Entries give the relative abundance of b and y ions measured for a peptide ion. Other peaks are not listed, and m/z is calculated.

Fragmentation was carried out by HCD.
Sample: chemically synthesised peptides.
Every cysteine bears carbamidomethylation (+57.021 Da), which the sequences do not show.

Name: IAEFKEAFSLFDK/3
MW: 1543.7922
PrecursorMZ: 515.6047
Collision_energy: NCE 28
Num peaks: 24
147.113 8 y1
185.128 25 b2
261.650 1 y4++
262.140 6 y2
305.166 1 y5++
314.171 3 b3
378.700 1 y6++
395.211 1 b7++
409.208 10 y3
512.261 1 b9++
522.292 5 y4
542.787 10 y9++
609.324 15 y5
616.322 20 y10++
680.843 37 y11++
716.361 100 y12++
718.377 1 b6
756.393 7 y6
827.430 7 y7
936.483 1 b8
956.472 12 y8
1023.515 2 b9
1084.567 3 y9
1231.636 1 y10

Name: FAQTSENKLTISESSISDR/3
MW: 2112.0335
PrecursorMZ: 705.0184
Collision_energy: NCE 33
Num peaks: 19
175.119 38 y1
219.113 36 b2
347.171 17 b3
377.178 19 y3
490.262 6 y4
560.785 7 b10++
577.294 33 y5
664.326 52 y6
725.381 4 y13++
793.369 46 y7
833.418 15 y15++
880.401 100 y8
883.942 19 y16++
983.490 11 y18++
993.485 30 y9
1019.516 6 b9
1094.532 39 y10
1120.563 7 b10
1207.616 21 y11

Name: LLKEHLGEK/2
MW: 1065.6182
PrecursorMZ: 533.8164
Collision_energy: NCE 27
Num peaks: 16
147.113 31 y1
227.175 23 b2
276.155 7 y2
333.177 13 y3
355.270 3 b3
420.732 100 y7++
446.261 12 y4
477.274 57 y8++
484.313 6 b4
583.320 21 y5
621.372 4 b5
712.362 51 y6
734.456 8 b6
840.457 98 y7
920.520 13 b8
953.541 12 y8